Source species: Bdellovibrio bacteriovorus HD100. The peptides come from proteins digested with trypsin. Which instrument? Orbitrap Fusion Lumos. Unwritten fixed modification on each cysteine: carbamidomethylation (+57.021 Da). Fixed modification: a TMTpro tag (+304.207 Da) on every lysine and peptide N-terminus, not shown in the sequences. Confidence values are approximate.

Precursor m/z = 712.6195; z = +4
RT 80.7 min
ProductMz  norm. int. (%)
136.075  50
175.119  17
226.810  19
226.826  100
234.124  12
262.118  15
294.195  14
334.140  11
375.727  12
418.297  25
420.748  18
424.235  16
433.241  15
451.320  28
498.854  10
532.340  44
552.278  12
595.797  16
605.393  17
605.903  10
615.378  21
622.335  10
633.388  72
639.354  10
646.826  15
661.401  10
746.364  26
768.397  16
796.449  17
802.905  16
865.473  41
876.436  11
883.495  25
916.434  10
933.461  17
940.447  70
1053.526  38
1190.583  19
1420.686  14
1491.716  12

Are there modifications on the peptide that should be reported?
No modification to report.

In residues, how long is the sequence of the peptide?
Residue count: 22.

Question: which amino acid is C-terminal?
R, that is, arginine.

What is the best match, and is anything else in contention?
1. LNTYSVNFLAETHLGDEVEVHR 99%

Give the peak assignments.
* 136.08 = Y immonium
* 175.12 = y1
* 234.12 = int. NF-CO
* 262.12 = int. NF
* 418.30 = b1
* 532.34 = b2
* 595.80 = y10(2+)
* 605.39 = a3
* 615.38 = b3-H2O
* 622.34 = y5-NH3
* 633.39 = b3
* 639.35 = y5
* 746.36 = y13(2+)
* 768.40 = y6
* 796.45 = b4
* 802.91 = y14(2+)
* 865.47 = b5-H2O
* 876.44 = y15(2+)
* 883.50 = b5
* 933.46 = y16(2+)
* 940.45 = y8
* 1053.53 = y9
* 1190.58 = y10
* 1420.69 = y12
* 1491.72 = y13

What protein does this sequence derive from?
Uncharacterized protein (Bd2498, Q6MKA8), residues 197 to 218.

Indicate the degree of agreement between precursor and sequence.
Expected m/z 712.6204; deviation -1.2 ppm.